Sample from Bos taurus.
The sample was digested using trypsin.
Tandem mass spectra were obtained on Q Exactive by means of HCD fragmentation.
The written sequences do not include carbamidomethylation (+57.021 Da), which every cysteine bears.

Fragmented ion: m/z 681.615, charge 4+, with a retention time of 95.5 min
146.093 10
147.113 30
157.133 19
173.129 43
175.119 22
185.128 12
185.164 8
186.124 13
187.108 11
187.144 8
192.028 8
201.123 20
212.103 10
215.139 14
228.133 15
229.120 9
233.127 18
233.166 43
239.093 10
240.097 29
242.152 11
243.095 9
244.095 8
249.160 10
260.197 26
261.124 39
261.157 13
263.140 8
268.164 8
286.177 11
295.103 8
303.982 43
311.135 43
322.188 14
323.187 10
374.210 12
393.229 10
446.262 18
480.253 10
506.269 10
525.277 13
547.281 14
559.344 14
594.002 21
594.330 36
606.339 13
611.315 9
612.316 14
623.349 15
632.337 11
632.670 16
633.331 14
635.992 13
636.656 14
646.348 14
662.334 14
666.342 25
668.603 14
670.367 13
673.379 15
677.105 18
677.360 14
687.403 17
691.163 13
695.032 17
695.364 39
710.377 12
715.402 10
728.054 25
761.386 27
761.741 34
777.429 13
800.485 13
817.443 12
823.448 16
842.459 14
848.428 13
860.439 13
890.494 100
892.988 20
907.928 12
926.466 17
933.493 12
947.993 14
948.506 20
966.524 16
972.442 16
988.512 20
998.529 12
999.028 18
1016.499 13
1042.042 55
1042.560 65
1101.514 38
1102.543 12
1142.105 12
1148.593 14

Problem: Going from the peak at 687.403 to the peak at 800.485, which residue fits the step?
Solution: Observed 113.082, residue mass 113.084, matched to leucine or isoleucine (L/I).

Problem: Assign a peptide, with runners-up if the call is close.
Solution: QQALTVSTDPEHRFELALQLGELK (99%)

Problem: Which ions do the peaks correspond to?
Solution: y15++ 890.494, y18++ 1042.042, b3-NH3 311.135, y18+++ isotope 695.364, y20+++ 761.741, y1 147.113, b2-NH3 240.097, y2 260.197, y19+++ 728.054, y15+++ 594.002, precursor-H2O++++ 677.105, y4 446.262, y17++ isotope 999.028, y18+++ 695.032, b9-H2O 926.466, y6 687.403, y16+++ isotope 632.670, b6-H2O 623.349, y5 559.344, precursor-NH3++++ 677.360, y16++ 947.993, y7 800.485, y6-NH3 670.367, y13++ 777.429, y17++ 998.529, b7-H2O 710.377, y20++ 1142.105, internal ALT 286.177, y16+++ 632.337, internal ALT-H2O 268.164

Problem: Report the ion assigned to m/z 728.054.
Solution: Assignment for m/z 728.054: y19+++, i.e. the last 19 residues (VSTDPEHRFELALQLGELK), charge 3+.

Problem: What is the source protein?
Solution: Coatomer subunit beta' (COPB2, P35605), residues 632 to 655.

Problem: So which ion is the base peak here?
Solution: At m/z 890.494 the ion is y15++, which denotes the last 15 residues (PEHRFELALQLGELK), charge 2+.

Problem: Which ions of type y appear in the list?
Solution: y1, y2, y4, y5, y6, y7, y13, y15, y16, y17, y18, y19 and y20.